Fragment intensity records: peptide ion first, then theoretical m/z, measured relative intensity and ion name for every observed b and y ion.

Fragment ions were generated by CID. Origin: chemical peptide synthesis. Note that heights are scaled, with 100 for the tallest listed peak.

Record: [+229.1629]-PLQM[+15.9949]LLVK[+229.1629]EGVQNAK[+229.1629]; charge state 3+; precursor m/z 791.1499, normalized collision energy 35
376.276	29	y1
666.406	14	y8++
689.414	29	y4
699.451	14	b8++
715.401	14	b4
763.973	100	b9++
772.482	43	y10++
828.485	14	b5
842.018	14	b11++
845.504	29	y6
998.587	14	b14++

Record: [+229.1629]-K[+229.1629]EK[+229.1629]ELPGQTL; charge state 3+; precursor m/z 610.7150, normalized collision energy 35
233.150	4	y2
358.739	3	b2++
515.282	20	y5
537.368	7	b3++
557.837	20	y8++
587.428	3	b1
628.366	6	y6
658.431	100	b5++
706.958	2	b6++
716.471	1	b2
735.468	16	b7++
799.498	65	b8++
850.021	7	b9++

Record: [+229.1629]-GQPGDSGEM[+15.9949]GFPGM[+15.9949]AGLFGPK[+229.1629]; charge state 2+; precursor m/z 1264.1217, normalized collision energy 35
376.276	3	y1
415.250	17	b2
473.328	17	y2
530.350	33	y3
677.418	23	y4
684.351	100	b5
771.383	7	b6
790.502	7	y5
828.405	3	b7
847.524	20	y6
918.561	13	y7
957.448	20	b8
1104.483	7	b9
1122.618	7	y9
1161.504	7	b10
1219.671	47	y10
1308.573	40	b11
1423.760	7	y12
1570.796	3	y13
1609.682	3	b14
1843.892	17	y16
1997.893	3	b18

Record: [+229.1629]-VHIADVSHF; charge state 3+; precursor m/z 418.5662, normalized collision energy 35
166.086	6	y1
233.652	13	b2++
290.194	35	b3++
303.145	7	y2
325.713	32	b4++
329.239	7	b1
338.158	3	y6++
383.226	31	b5++
390.177	9	y3
394.701	20	y7++
432.761	5	b6++
463.230	1	y8++
466.298	100	b2
476.277	13	b7++
489.246	9	y4
544.806	12	b8++
579.382	3	b3
604.273	43	y5
675.310	53	y6
765.446	1	b5
788.394	2	y7
864.514	1	b6
951.546	1	b7